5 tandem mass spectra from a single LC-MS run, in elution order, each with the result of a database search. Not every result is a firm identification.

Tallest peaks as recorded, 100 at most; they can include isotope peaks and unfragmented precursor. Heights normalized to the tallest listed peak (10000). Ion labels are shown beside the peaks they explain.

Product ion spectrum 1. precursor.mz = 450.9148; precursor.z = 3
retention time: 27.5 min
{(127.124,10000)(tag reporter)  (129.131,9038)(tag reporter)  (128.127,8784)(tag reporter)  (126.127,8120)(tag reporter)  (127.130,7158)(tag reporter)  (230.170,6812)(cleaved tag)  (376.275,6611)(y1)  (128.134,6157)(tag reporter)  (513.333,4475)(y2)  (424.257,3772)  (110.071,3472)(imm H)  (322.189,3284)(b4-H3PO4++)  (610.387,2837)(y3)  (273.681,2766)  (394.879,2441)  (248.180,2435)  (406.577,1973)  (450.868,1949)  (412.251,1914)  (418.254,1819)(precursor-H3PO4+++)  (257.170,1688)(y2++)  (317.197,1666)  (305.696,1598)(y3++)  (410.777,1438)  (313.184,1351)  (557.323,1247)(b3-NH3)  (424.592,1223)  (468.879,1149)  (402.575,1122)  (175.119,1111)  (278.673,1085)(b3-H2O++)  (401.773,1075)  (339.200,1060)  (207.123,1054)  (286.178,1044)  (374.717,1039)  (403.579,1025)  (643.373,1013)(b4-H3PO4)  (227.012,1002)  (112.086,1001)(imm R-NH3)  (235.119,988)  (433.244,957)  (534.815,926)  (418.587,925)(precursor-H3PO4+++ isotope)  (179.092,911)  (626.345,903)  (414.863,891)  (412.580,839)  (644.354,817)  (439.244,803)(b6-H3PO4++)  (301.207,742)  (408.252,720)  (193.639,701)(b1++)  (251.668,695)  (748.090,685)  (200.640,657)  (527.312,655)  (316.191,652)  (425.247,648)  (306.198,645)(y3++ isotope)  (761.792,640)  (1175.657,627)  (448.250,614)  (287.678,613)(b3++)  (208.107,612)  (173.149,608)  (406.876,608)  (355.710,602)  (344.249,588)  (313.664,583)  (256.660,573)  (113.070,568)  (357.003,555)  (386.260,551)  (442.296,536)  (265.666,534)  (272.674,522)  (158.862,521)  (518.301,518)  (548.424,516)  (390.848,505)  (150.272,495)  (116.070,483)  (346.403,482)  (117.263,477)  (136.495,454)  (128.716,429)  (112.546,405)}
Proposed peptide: [+229.1629]-RTSS[+79.9663]PHK[+229.1629]
Confidence: likely
Competing matches: [+229.1629]-RTS[+79.9663]SPHK[+229.1629] (unlikely); [+229.1629]-RT[+79.9663]SSPHK[+229.1629] (unlikely)

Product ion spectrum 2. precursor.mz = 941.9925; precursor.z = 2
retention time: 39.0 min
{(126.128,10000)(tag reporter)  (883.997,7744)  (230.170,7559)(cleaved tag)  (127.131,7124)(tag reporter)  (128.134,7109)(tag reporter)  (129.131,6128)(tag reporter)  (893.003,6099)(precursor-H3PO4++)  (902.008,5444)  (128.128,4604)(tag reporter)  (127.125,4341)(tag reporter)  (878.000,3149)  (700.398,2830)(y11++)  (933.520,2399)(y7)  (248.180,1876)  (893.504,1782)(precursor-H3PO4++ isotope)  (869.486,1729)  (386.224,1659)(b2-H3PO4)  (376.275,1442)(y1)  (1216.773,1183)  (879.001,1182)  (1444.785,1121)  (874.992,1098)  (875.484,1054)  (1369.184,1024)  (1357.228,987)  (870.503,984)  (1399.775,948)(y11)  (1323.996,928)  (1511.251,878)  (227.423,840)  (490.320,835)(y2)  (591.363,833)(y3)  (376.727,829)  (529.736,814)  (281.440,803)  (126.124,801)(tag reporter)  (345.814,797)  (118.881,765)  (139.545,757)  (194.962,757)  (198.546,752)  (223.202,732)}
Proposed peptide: [+229.1629]-SS[+79.9663]PVNRPSSATNK[+229.1629]
Confidence: probable
Elemental formula: C70[13C]8H134N21[15N]2O28P | Intensity explained: 63% | Residues whose order the peaks leave open: S1-S2, P3-R6, P7-A10

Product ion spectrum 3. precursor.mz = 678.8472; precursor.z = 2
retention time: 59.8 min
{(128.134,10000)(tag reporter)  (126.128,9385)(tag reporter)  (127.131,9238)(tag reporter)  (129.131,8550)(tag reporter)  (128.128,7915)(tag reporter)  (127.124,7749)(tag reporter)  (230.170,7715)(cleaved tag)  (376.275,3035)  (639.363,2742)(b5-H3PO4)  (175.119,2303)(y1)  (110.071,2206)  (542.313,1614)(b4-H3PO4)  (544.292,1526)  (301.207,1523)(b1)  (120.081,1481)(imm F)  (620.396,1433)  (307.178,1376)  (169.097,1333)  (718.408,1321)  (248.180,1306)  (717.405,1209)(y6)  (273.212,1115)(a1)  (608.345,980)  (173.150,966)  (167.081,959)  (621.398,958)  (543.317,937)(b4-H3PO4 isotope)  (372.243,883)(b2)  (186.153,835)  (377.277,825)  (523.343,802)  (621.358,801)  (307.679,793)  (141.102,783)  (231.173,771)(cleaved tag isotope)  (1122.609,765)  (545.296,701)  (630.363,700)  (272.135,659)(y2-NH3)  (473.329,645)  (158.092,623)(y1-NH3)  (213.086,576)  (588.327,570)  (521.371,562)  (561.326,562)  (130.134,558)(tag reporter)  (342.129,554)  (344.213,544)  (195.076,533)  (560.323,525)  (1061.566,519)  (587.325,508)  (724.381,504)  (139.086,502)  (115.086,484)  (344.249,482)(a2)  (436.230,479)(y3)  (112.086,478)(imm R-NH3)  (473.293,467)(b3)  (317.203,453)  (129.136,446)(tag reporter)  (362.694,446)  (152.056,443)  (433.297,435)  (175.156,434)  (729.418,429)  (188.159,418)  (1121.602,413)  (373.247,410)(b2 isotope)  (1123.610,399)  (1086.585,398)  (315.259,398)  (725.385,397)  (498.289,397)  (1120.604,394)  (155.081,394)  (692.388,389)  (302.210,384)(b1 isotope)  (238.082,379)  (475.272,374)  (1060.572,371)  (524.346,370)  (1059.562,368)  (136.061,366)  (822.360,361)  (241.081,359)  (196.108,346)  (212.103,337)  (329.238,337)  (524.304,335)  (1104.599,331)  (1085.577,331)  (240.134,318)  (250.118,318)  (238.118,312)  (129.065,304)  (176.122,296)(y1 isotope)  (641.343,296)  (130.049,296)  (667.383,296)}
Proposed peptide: [+229.1629]-AATS[+79.9663]PALFNR
Confidence: confident
Elemental formula: C54[13C]4H95N15[15N]O19P | Intensity explained: 64% | Residues whose order the peaks leave open: P5-L7, F8-N9

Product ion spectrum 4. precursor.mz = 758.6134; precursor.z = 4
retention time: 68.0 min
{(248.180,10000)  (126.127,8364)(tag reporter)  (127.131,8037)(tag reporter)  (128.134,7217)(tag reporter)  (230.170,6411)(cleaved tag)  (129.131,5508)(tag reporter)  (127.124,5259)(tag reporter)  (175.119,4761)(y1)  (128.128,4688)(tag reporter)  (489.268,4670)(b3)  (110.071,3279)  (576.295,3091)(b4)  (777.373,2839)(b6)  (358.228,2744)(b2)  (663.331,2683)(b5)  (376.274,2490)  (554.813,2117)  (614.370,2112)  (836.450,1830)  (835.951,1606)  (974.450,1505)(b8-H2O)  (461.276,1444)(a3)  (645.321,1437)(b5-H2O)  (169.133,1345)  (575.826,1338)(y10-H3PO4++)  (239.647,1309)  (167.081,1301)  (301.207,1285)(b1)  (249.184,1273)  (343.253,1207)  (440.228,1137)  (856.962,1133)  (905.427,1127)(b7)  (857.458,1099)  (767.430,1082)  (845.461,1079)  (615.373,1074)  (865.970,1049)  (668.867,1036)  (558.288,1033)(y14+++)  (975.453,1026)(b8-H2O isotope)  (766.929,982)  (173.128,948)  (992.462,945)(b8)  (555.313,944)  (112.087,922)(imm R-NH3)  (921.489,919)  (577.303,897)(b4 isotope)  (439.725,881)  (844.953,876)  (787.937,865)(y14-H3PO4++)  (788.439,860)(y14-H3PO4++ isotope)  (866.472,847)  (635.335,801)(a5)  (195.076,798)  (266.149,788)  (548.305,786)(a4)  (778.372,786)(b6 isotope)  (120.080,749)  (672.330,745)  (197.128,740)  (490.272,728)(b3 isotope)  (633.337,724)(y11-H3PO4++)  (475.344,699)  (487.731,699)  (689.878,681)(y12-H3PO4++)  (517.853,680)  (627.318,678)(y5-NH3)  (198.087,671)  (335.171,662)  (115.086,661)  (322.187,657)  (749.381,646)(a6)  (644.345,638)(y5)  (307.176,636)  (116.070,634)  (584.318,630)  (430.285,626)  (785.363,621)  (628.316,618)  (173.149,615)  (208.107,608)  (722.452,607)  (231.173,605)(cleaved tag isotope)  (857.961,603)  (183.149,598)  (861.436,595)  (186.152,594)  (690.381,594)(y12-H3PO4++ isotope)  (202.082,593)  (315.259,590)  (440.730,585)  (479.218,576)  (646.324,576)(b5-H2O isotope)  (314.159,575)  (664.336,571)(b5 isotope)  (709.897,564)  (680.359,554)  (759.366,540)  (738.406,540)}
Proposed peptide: [+229.1629]-AGMSSNQSISS[+79.9663]PVLDAVPRT[+79.9663]PSRER
Confidence: likely
Competing matches: [+229.1629]-AGMSSNQSIS[+79.9663]SPVLDAVPRT[+79.9663]PSRER (unlikely); [+229.1629]-AGMSSNQS[+79.9663]ISSPVLDAVPRT[+79.9663]PSRER (unlikely)

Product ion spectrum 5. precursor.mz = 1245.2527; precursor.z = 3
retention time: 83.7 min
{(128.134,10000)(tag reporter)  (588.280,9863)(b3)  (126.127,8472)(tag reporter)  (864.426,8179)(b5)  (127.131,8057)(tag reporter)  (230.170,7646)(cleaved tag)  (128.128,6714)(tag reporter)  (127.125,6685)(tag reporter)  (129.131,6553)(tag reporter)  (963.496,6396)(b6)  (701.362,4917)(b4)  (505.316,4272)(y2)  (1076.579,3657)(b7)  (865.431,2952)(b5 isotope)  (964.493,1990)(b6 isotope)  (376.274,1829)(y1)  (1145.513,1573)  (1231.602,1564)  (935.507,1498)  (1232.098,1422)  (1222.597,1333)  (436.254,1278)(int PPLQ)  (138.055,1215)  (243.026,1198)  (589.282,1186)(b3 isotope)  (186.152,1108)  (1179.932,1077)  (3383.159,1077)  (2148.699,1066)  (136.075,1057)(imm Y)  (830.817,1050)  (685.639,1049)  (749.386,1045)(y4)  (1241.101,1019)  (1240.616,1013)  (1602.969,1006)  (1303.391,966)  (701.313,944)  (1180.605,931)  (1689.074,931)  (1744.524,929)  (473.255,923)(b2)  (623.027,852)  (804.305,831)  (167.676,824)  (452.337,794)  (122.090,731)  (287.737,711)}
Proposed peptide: [+229.1629]-ENDLYVLPPLQEEEK[+229.1629]HS[+79.9663]S[+79.9663]EEEDEK[+229.1629]
Confidence: probable
Elemental formula: C147[13C]12H250N33[15N]3O62P2 | Intensity explained: 78% | Residues whose order the peaks leave open: E1-N2, P8-E20, E21-D22

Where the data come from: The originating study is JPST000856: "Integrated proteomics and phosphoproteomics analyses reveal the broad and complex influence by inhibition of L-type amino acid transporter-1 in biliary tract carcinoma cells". Source organism: Homo sapiens. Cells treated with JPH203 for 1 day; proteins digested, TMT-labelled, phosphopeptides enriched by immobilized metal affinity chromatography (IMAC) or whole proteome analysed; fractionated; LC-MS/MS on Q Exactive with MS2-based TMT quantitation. Experimental condition: strain: HuCCT1; material: biliary tract cancer cells; extract: IMAC phosphopeptide enrichment. Proteins were proteolysed with trypsin. Instrument used: Q Exactive.